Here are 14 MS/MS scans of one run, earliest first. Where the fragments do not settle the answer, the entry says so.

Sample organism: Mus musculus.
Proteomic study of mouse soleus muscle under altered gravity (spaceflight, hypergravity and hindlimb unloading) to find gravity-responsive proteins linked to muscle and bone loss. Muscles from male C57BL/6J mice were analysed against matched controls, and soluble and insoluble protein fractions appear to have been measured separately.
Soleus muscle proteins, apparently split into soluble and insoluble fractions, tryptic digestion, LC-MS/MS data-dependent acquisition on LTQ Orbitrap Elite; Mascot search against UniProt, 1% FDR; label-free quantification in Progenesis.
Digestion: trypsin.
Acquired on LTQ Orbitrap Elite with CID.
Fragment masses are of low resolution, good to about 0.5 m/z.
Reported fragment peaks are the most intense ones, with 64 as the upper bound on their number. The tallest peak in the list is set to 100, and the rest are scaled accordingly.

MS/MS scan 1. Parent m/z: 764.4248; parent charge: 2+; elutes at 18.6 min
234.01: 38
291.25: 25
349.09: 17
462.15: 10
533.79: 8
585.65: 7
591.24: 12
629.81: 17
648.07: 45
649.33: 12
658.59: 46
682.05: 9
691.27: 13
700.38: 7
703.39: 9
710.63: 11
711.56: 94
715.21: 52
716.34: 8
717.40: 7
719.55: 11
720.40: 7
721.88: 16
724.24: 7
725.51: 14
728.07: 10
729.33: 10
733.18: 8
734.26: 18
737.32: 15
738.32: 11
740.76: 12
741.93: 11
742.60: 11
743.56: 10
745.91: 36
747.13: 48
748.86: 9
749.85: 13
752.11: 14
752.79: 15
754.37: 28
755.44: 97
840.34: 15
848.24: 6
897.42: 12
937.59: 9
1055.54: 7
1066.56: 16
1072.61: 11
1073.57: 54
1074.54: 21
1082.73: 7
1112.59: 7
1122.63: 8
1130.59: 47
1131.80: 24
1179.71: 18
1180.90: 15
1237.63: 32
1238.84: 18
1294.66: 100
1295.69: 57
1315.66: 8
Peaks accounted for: y2 at 234.01, y10^2+ at 629.81, b11^2+ at 648.07, y11^2+ at 658.59, y12^2+ at 715.21, y6 at 719.55, p-H2O^2+ at 755.44, y9-H2O at 1112.59, y9 at 1130.59, b11 at 1294.66, b11 iso1 at 1295.69, y11 at 1315.66
Matches:
  VLGKPK(+58.01)QEELNSK, probability 0.60
  VLGK(+58.01)PKQEELNSK, probability 0.05
The fragments leave the site open.

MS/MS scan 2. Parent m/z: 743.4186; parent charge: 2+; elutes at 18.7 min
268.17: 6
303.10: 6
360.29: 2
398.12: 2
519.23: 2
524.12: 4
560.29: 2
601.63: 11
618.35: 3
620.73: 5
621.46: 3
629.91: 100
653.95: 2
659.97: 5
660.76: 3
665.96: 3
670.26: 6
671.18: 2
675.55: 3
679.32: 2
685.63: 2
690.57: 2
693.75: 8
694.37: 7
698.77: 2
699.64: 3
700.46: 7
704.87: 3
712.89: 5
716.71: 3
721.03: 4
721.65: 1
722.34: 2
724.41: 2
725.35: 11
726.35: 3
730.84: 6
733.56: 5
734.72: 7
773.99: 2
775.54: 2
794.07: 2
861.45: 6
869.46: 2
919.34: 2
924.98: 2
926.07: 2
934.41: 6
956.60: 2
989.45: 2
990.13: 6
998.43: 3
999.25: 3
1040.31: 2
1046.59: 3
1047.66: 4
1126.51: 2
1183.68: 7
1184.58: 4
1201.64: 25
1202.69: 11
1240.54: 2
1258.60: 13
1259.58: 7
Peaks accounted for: y3 at 303.10, y5 at 519.23, y6 at 618.35, y12^2+ at 629.91, b6-H2O at 694.37, y7-NH3 at 700.46, y9 at 861.45, y10 at 1046.59, b11 at 1183.68, b11 iso1 at 1184.58, y12 at 1258.60, y12 iso1 at 1259.58
Matches:
  VKPDK(+57.02)SGVVTDGVK, probability 0.55
  VKPD(+57.02)KSGVVTDGVK, probability 0.05
  VK(+57.02)PDKSGVVTDGVK, probability 0.05
The fragments leave the site open.

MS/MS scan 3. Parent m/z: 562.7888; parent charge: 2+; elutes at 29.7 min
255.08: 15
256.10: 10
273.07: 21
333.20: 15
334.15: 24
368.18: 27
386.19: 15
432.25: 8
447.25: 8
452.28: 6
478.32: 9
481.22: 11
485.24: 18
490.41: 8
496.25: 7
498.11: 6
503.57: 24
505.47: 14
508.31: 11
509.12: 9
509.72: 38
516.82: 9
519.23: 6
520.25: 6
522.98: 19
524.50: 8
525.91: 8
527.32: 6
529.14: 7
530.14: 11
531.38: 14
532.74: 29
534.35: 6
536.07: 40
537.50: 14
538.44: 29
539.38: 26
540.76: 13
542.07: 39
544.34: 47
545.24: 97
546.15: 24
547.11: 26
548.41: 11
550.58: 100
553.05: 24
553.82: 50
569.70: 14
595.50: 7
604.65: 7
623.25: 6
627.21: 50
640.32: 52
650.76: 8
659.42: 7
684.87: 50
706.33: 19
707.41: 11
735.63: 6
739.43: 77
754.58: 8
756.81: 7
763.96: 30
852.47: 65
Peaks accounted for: none
Matches: no reliable match

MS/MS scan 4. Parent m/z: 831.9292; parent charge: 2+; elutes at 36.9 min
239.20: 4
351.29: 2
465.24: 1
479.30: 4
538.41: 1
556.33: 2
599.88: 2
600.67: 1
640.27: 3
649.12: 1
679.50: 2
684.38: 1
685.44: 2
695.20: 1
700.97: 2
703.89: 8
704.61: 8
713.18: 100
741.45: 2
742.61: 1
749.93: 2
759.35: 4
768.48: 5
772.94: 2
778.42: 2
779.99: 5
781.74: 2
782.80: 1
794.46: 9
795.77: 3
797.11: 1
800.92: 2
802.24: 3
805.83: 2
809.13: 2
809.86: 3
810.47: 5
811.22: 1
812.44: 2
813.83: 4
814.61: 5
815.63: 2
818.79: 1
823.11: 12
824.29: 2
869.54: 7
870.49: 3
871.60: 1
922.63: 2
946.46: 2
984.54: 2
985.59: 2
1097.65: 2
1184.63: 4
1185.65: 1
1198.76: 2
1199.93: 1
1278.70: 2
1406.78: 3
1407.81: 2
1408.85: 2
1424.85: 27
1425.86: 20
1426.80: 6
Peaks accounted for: none
Matches: no reliable match

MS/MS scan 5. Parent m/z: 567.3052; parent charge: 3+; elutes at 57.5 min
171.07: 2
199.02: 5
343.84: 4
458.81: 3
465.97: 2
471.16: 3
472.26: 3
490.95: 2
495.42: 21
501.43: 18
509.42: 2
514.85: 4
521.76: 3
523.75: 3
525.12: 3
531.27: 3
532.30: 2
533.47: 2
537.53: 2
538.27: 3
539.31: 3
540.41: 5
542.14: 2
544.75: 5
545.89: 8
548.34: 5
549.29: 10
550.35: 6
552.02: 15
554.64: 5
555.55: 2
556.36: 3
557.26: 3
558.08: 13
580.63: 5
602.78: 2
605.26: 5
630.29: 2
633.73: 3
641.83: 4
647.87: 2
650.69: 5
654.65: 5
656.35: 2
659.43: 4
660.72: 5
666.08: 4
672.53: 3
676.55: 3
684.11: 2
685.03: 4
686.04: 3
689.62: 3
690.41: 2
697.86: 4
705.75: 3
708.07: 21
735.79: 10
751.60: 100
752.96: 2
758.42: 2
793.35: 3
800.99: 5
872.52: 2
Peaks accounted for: b2 at 199.02, y13-H2O^3+ at 495.42, y13^3+ at 501.43, y12^2+ at 708.07, y13^2+ at 751.60
Matches:
  VVSPWNSEDAK(+57.02)GLIK, probability 0.35
  VVSPWNSE(+57.02)DAKGLIK, probability 0.25
  VVSPWNSED(+57.02)AKGLIK, probability 0.05
The fragments leave the site open.

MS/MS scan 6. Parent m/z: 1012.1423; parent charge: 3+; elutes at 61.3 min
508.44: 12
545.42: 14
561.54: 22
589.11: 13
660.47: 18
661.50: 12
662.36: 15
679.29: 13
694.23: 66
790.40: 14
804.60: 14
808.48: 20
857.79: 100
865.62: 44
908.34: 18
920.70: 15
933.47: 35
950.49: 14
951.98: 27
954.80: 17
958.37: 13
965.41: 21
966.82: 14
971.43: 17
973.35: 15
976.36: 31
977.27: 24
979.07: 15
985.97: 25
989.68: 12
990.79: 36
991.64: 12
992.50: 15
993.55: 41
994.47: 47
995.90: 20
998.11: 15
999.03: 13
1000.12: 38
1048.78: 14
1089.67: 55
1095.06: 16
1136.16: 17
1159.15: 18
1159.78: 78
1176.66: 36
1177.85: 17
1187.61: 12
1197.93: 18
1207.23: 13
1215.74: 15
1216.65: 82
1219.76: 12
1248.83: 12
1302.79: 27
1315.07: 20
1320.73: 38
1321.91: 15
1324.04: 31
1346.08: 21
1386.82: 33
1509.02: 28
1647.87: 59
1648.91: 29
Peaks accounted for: y10^2+ at 545.42, y11^2+ at 589.11, y13^2+ at 694.23, y7 at 804.60, y16^2+ at 857.79, y17^2+ at 908.34, b19-H2O^2+ at 920.70, b20^2+ at 973.35, y9 at 992.50, y10 at 1089.67, y21^2+ at 1095.06, b24^2+ at 1159.15, y11 at 1176.66, y11 iso1 at 1177.85, y24^2+ or b25^2+ at 1215.74, b13 at 1219.76, b14-H2O at 1302.79, b14 at 1320.73, b14 iso1 at 1321.91, y26^2+ at 1324.04, y13 at 1386.82, b17 at 1647.87, b17 iso1 at 1648.91
Matches:
  SNSVDTGPSSSLSTPTEPLSPTSSLGEERN selected as M+1, probability 0.65

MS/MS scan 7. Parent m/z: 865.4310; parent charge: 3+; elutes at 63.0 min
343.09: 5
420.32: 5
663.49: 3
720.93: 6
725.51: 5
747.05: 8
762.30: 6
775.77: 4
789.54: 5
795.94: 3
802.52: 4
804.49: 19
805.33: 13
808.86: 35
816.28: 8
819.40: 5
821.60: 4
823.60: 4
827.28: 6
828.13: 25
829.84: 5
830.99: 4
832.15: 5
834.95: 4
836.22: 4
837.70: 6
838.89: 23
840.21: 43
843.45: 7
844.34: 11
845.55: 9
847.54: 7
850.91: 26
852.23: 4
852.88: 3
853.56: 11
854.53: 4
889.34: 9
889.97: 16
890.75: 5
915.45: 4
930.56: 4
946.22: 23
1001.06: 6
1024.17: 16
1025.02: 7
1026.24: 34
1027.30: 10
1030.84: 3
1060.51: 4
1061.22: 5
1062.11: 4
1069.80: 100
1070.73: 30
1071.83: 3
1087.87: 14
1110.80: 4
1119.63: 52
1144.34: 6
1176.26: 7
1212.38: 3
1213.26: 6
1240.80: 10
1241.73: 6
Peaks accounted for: y3 at 420.32, y5 at 663.49, y6 at 762.30, y21^3+ at 808.86, b8 at 816.28, y22^3+ at 828.13, y14^2+ at 840.21, y7-H2O at 843.45, y7-NH3 at 844.34, y15^2+ at 889.97, b9 at 915.45, y17^2+ at 1026.24, y18^2+ at 1069.80, b20^2+ at 1087.87, y19^2+ at 1119.63
Matches:
  LGGEVSC(+57.02)LVAGTKC(+57.02)DK(+58.01)VVQDLC(+57.02)K, probability 0.20
  LGGEVSC(+57.02)LVAGTK(+58.01)C(+57.02)DKVVQDLC(+57.02)K, probability 0.20
The fragments leave the site open.

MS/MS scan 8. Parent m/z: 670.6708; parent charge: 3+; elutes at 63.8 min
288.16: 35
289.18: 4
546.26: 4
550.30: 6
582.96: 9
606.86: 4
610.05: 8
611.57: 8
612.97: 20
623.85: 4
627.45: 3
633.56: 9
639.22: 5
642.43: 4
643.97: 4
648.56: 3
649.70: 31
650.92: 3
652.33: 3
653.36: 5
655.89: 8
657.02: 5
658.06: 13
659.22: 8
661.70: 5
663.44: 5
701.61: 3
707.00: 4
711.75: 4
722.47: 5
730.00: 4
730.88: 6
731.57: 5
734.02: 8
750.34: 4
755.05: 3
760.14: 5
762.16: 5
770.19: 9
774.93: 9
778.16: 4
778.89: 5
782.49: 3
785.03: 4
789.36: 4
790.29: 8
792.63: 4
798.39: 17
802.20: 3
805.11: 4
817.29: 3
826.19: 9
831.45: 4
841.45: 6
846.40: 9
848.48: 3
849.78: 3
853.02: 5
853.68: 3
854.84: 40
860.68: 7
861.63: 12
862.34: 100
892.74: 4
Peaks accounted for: y2 at 288.16, y4 at 550.30, y9^2+ at 611.57, y14^3+ or b15^3+ at 612.97, y5 at 663.44, b7 at 789.36, y6 at 848.48, y13^2+ at 854.84, b14^2+ at 862.34
Matches:
  SSKELEDMNQK(+57.02)LFDLR, probability 0.30
  (+57.02)-SSKELEDMNQKLFDLR, probability 0.10
  SSKELE(+57.02)DMNQKLFDLR, probability 0.10
  SSK(+57.02)ELEDMNQKLFDLR, probability 0.05
The fragments leave the site open.

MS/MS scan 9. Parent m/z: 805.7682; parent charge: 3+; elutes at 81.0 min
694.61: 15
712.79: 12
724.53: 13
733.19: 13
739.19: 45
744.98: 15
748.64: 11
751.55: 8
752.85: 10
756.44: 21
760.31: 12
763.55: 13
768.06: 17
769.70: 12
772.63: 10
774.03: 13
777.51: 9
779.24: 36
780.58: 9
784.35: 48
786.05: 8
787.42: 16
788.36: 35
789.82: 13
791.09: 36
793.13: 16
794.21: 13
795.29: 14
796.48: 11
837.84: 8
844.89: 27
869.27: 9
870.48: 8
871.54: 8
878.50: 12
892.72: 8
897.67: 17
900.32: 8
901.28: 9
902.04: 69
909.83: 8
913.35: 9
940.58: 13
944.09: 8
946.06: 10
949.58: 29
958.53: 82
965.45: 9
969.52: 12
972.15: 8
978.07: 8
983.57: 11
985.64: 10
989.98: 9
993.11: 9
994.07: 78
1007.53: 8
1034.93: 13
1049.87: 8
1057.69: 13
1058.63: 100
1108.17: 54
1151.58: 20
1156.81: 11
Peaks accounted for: y11^2+ at 694.61, y19^3+ at 739.19, y12^2+ at 744.98, b15^2+ at 774.03, y14^2+ at 844.89, y15^2+ at 902.04, y16^2+ at 958.53, y17^2+ at 994.07, y18^2+ at 1058.63, y19^2+ at 1108.17, y20^2+ at 1151.58
Matches:
  LSVEALNSLTGEFKGK(+58.01)YYPLK, probability 0.35
  LSVEALNSLTGEFK(+58.01)GKYYPLK, probability 0.20
  LSVEALNSLTGEFKGKYYPLK(+58.01), probability 0.10
The fragments leave the site open.

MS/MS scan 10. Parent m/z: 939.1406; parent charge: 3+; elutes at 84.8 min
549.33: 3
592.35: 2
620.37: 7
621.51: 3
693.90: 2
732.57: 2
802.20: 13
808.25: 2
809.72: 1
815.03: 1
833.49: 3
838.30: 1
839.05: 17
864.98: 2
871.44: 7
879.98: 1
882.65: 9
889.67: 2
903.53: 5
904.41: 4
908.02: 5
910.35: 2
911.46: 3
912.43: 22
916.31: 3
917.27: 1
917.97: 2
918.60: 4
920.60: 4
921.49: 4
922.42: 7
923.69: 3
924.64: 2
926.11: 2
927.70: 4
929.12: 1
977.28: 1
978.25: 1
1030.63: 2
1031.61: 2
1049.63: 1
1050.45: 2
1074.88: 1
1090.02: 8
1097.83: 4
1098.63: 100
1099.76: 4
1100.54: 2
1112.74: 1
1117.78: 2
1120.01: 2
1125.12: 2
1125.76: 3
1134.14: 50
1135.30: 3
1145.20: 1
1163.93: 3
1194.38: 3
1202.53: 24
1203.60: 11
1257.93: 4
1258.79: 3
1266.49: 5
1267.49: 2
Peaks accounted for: b5 at 549.33, b6 at 620.37, b6 iso1 at 621.51, y19^3+ at 802.20, y21^3+ at 882.65, y17^2+ at 1098.63, y18^2+ at 1134.14, y19^2+ at 1202.53
Matches:
  GIIQHAPNLENIELYWN(+0.98)SYNNRR, probability 0.30
  GIIQHAPNLENIELYWNSYNN(+0.98)RR, probability 0.25
  GIIQHAPNLENIELYWNSYN(+0.98)NRR, probability 0.20
  GIIQHAPN(+0.98)LENIELYWNSYNNRR, probability 0.05
The fragments leave the site open.

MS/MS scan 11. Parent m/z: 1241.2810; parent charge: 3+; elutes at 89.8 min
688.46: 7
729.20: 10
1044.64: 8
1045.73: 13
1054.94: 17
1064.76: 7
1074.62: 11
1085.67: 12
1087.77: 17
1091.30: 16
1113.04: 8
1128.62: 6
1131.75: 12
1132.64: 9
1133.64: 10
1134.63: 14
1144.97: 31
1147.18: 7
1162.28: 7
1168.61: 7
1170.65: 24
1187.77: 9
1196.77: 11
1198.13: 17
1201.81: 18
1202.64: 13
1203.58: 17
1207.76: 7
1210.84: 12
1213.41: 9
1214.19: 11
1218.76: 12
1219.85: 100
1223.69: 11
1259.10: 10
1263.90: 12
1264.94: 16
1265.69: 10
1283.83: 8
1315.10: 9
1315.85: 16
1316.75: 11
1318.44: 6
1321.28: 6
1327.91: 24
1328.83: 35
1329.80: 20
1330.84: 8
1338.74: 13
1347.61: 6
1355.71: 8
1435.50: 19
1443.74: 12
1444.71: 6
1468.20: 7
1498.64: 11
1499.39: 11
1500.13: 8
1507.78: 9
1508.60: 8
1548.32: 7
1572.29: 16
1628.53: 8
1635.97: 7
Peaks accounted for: y28^3+ at 1045.73, y19^2+ at 1085.67, b21-H2O^2+ at 1162.28, b24^2+ at 1328.83, y27^2+ at 1499.39
Matches:
  ATM(+15.99)EHHADKGVYPPIQVHVTLGEEDLTVKMSDR selected as M+2, probability 0.35
  RGGEC(+57.02)GAVVTAM(+15.99)AAEASAGGLGHDGVGGVGVGGVIGGVAGLR, probability 0.20
More than one sequence is compatible with the scan.

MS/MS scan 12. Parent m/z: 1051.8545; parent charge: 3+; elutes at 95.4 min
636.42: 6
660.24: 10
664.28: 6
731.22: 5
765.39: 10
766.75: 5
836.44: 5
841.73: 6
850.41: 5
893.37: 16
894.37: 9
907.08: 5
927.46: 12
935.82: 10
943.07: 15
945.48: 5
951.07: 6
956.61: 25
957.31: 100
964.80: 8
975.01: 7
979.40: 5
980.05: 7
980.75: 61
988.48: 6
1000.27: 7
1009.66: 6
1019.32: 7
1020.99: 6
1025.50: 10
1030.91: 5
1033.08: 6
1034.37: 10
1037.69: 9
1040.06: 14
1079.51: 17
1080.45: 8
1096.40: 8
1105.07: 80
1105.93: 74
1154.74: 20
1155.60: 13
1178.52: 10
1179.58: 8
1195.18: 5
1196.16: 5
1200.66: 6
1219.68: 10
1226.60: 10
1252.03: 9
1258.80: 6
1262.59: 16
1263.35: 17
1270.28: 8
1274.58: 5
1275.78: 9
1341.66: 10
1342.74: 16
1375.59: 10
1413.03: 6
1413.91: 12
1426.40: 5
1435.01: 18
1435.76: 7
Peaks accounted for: y5 at 636.42, y6 at 765.39, y7 at 836.44, b15^2+ at 850.41, y8 at 893.37, y8 iso1 at 894.37, b16^2+ at 907.08, b17^2+ at 988.48, y19^2+ at 1033.08, y10 at 1079.51, y10 iso1 at 1080.45, y11 at 1178.52, y11 iso1 at 1179.58, b22^2+ at 1195.18, y12 at 1341.66, b25^2+ at 1375.59, b26^2+ at 1426.40
Matches:
  QGEEFEQKIGQ(+0.98)PTLLLYVDAGAETMTQR, probability 0.40
  QGEEFEQ(+0.98)KIGQPTLLLYVDAGAETMTQR, probability 0.25
  Q(+0.98)GEEFEQKIGQPTLLLYVDAGAETMTQR, probability 0.10
The fragments leave the site open.

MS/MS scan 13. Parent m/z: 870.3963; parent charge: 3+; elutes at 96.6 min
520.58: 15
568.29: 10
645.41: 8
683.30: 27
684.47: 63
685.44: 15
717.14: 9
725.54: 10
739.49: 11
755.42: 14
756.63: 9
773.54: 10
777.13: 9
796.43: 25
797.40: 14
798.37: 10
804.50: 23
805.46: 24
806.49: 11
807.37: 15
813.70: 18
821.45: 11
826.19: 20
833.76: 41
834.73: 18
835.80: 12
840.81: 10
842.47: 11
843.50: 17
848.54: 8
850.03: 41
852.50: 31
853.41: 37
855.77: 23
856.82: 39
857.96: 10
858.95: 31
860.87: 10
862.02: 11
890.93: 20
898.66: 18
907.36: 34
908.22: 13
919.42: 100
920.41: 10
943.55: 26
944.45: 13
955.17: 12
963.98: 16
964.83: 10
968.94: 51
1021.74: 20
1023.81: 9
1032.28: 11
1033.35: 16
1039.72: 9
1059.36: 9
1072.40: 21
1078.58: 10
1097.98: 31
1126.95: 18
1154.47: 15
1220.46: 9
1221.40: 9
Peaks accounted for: none
Matches: none found

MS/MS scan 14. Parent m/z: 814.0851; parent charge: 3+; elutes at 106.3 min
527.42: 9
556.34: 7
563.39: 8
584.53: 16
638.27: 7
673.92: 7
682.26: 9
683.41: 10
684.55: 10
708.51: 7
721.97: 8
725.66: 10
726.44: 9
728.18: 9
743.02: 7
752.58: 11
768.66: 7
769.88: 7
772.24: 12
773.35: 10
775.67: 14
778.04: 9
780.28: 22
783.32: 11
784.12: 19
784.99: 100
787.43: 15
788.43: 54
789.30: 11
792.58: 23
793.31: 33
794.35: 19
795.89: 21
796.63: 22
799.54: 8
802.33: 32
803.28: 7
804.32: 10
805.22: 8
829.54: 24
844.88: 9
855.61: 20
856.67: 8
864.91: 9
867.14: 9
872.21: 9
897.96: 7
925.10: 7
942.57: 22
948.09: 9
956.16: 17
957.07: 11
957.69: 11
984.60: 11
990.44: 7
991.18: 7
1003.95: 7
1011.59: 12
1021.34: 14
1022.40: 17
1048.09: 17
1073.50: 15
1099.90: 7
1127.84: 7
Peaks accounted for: b5 at 584.53, b15^2+ at 793.31, b7 at 796.63, y8 at 855.61, y8 iso1 at 856.67, b19^2+ at 991.18, b10 at 1011.59
Matches:
  (+57.02)-ALNVEPDGTGLTC(+57.02)SLAPNILSQL, probability 0.35